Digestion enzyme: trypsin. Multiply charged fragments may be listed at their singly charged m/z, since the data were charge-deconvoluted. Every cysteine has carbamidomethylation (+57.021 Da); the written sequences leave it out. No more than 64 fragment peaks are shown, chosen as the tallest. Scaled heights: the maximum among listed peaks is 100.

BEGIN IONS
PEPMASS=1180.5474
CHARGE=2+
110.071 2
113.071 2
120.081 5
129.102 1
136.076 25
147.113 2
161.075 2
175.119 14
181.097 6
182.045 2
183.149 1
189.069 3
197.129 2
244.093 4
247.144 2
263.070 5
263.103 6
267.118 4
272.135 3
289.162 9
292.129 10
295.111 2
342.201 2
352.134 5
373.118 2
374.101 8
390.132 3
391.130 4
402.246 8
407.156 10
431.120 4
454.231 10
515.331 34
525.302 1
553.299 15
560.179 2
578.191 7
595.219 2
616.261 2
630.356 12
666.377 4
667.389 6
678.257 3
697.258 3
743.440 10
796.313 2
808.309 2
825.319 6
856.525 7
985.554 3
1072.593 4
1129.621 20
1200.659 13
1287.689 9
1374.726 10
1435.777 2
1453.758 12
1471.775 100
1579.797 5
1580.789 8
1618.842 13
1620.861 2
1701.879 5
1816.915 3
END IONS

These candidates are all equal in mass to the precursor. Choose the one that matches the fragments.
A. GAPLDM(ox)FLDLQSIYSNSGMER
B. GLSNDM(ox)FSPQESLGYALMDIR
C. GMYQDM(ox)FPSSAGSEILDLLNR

GMYQDM(ox)FPSSAGSEILDLLNR, candidate C.

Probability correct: 99%
Peak annotations:
120.081: imm(F)
136.076: imm(Y)
161.075: a2
175.119: y1
189.069: b2
244.093: int QD
263.070: int DM(ox)
267.118: int MY-CO
272.135: y2-NH3
289.162: y2
292.129: int YQ
295.111: int MY
342.201: int ILD
352.134: b3
391.130: int QDM(ox)
402.246: y3
407.156: int YQD
515.331: y4
578.191: b5-NH3
595.219: b5
630.356: y5
678.257: b6-CH4SO
743.440: y6
825.319: b7-CH4SO
856.525: y7
1072.593: y9
1129.621: y10
1200.659: y11
1287.689: y12
1374.726: y13
1453.758: y14-H2O
1471.775: y14
1618.842: y15
1701.879: y16-CH4SO
1816.915: y17-CH4SO